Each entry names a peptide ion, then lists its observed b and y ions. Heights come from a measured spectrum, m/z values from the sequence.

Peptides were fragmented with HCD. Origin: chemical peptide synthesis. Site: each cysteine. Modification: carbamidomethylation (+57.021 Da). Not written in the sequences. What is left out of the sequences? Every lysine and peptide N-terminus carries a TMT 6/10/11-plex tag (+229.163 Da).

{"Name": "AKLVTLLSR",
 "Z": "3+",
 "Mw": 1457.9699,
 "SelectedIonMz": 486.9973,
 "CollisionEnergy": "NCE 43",
 "peakList": [[175.119,100,"y1"],[262.151,19,"y2"],[301.207,25,"b1"],[329.736,39,"b2++"],[375.235,13,"y3"],[386.278,70,"b3++"],[435.812,87,"b4++"],[486.336,99,"b5++"],[488.319,15,"y4"],[542.878,19,"b6++"],[579.892,5,"y8++"],[589.367,28,"y5"],[599.420,5,"b7++"],[642.936,6,"b8++"],[658.465,6,"b2"],[688.435,20,"y6"],[771.549,9,"b3"],[801.519,18,"y7"],[870.618,5,"b4"],[971.665,6,"b5"]]}

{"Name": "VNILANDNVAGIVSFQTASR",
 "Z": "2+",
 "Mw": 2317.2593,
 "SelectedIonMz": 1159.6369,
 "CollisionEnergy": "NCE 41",
 "peakList": [[175.119,16,"y1"],[262.151,4,"y2"],[329.239,42,"b1"],[333.188,5,"y3"],[434.236,8,"y4"],[443.282,100,"b2"],[556.366,53,"b3"],[562.294,4,"y5"],[669.450,40,"b4"],[709.363,6,"y6"],[740.487,16,"b5"],[796.395,7,"y7"],[854.530,5,"b6"],[895.463,4,"y8"],[969.557,11,"b7"],[1065.569,7,"y10"],[1083.600,10,"b8"],[1136.606,10,"y11"],[1182.668,3,"b9"],[1235.674,5,"y12"],[1310.727,4,"b11"],[1349.717,14,"y13"]]}

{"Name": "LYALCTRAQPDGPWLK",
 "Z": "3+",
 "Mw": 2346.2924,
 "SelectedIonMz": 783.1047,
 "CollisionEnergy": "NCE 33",
 "peakList": [[343.254,31,"b1"],[376.276,43,"y1"],[386.750,3,"y4++"],[489.360,15,"y2"],[506.318,11,"b2"],[521.300,4,"y7++"],[554.313,6,"b7++"],[577.355,8,"b3"],[653.861,8,"b9++"],[675.439,6,"y3"],[690.439,10,"b4"],[702.387,5,"b10++"],[749.422,3,"y11++"],[759.900,100,"b11++"],[772.492,6,"y4"],[788.411,5,"b12++"],[829.513,55,"y5"],[836.938,3,"b13++"],[850.469,3,"b5"],[885.980,4,"y13++"],[921.498,7,"y14++"],[929.977,3,"b14++"],[951.517,3,"b6"],[986.519,3,"b15++"],[1003.030,12,"y15++"],[1041.593,9,"y7"]]}

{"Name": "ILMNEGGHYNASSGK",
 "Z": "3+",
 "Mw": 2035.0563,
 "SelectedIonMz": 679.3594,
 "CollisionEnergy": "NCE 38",
 "peakList": [[343.254,29,"b1"],[376.276,65,"y1"],[396.724,2,"y6++"],[433.297,33,"y2"],[456.338,27,"b2"],[520.329,44,"y3"],[541.287,58,"b8++"],[546.785,3,"y8++"],[587.379,23,"b3"],[607.361,70,"y4"],[622.818,11,"b9++"],[678.398,48,"y5"],[701.422,26,"b4"],[715.358,6,"b11++"],[758.874,3,"b12++"],[792.441,58,"y6"],[830.464,23,"b5"],[887.486,33,"b6"],[944.507,100,"b7"],[955.505,30,"y7"],[1081.566,5,"b8"]]}

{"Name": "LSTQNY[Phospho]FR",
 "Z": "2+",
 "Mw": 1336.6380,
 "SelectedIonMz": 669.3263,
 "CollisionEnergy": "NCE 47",
 "peakList": [[175.119,100,"y1"],[322.187,16,"y2"],[343.254,45,"b1"],[430.286,35,"b2"],[531.334,26,"b3"],[565.217,12,"y3"],[659.393,35,"b4"],[679.260,8,"y4"],[773.435,31,"b5"],[908.366,4,"y6"],[995.398,9,"y7"],[1163.534,4,"b7"]]}

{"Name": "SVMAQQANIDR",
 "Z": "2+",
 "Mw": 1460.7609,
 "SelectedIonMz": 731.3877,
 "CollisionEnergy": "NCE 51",
 "peakList": [[175.119,98,"y1"],[290.146,9,"y2"],[317.202,91,"b1"],[403.230,5,"y3"],[416.271,85,"b2"],[517.273,3,"y4"],[547.311,100,"b3"],[588.310,4,"y5"],[618.348,46,"b4"],[716.369,2,"y6"],[746.407,19,"b5"],[874.465,3,"b6"],[915.464,1,"y8"],[1046.505,1,"y9"]]}

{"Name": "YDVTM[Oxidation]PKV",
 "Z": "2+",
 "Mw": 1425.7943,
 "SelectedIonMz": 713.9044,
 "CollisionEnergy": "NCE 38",
 "peakList": [[393.234,27,"b1"],[475.344,4,"y2"],[508.260,100,"b2"],[572.397,79,"y3"],[607.329,29,"b3"],[708.377,35,"b4"],[719.432,4,"y4"],[820.480,4,"y5"],[855.412,5,"b5"],[919.548,4,"y6"],[1034.575,3,"y7"]]}

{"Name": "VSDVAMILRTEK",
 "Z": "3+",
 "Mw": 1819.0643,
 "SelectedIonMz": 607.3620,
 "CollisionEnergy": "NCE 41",
 "peakList": [[253.163,8,"y2++"],[329.239,40,"b1"],[376.276,60,"y1"],[381.737,6,"y4++"],[416.271,9,"b2"],[438.279,6,"y5++"],[494.821,4,"y6++"],[505.318,26,"y2"],[531.298,90,"b3"],[560.341,5,"y7++"],[595.860,8,"y8++"],[606.366,64,"y3"],[630.366,42,"b4"],[645.394,77,"y9++"],[658.384,3,"b10++"],[701.403,100,"b5"],[702.908,7,"y10++"],[722.905,9,"b11++"],[746.424,55,"y11++"],[762.467,5,"y4"],[875.551,3,"y5"],[945.528,14,"b7"],[988.635,2,"y6"],[1058.612,4,"b8"],[1119.676,3,"y7"],[1190.713,4,"y8"]]}

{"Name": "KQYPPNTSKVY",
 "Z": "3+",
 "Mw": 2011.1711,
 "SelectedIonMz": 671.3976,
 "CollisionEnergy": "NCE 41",
 "peakList": [[182.081,10,"y1"],[294.218,34,"b1++"],[358.247,100,"b2++"],[439.779,71,"b3++"],[488.305,11,"b4++"],[519.295,7,"y7++"],[567.821,12,"y8++"],[587.428,55,"b1"],[593.853,14,"b6++"],[638.407,21,"y3"],[644.377,7,"b7++"],[649.353,3,"y9++"],[715.487,50,"b2"],[725.440,31,"y4"],[826.487,32,"y5"],[878.550,36,"b3"],[940.530,24,"y6"],[1037.583,54,"y7"],[1134.636,38,"y8"],[1297.699,5,"y9"]]}

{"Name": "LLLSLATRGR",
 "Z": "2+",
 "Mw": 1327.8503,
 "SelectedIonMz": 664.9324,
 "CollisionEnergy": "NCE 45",
 "peakList": [[175.119,58,"y1"],[232.140,18,"y2"],[343.254,100,"b1"],[388.242,5,"y3"],[456.338,50,"b2"],[569.422,21,"b3"],[656.454,42,"b4"],[673.410,9,"y6"],[760.442,6,"y7"],[769.539,15,"b5"],[840.576,10,"b6"],[873.526,4,"y8"],[986.611,6,"y9"]]}